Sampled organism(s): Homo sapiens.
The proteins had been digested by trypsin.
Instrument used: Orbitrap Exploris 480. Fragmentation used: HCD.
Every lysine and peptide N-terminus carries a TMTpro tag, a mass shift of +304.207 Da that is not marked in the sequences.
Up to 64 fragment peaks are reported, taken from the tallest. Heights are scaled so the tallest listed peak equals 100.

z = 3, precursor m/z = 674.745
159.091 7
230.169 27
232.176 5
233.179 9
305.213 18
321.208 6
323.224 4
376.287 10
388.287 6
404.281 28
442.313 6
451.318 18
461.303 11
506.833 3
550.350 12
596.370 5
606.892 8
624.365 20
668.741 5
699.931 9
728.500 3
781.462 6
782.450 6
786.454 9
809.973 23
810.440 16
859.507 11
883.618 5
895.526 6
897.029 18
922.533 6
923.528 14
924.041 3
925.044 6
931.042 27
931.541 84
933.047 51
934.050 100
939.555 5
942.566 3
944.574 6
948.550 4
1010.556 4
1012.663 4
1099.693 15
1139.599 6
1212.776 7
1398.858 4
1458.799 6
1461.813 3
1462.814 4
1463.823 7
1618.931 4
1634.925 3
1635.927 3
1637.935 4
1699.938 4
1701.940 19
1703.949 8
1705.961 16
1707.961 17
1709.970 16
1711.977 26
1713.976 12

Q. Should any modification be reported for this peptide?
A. None to report.

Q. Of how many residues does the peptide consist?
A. The peptide has 9 residues.

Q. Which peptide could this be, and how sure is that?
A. VGYWLSEKK (prob. 99%)

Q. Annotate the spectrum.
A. imm(W) 159.091, cleaved tag 305.213, a1 376.287, b1 404.281, y2++ 442.313, y1 451.318, b2 461.303, y3++ 506.833, y4++ 550.350, a3 596.370, y5++ 606.892, b3 624.365, precursor-H2O+++ 668.741, y6++ 699.931, y7++ 781.462, a4 782.450, b8++ 786.454, y8++ 809.973, b4 810.440, y2 883.618, b5 923.528, b6 1010.556, y3 1012.663, y4 1099.693, b7 1139.599, y5 1212.776, y6 1398.858, y8 1618.931

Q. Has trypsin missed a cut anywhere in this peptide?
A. 1 left uncut: after K8.

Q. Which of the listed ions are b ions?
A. b1, b2, b3, b4, b5, b6, b7 and b8.

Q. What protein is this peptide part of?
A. Inositol-tetrakisphosphate 1-kinase (ITPK1, Q13572), residues 10 to 18.